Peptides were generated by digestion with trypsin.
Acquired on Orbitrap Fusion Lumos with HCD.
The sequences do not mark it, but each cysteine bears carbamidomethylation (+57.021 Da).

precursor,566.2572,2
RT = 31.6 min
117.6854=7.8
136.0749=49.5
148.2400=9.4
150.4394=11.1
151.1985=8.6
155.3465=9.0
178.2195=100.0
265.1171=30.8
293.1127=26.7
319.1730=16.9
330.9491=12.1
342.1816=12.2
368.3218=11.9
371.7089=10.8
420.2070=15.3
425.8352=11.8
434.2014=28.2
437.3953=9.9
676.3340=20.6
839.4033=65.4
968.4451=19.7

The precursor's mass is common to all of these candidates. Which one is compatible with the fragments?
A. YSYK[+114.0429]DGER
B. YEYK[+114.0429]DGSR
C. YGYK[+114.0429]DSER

Pick B, YEYK[+114.0429]DGSR.

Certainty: 99%
Explained peaks:
mz,ion
319.1730,y3
434.2014,y4
676.3340,y5
839.4033,y6
420.2070,y6++
968.4451,y7
293.1127,b2
265.1171,a2
136.0749,immonium Y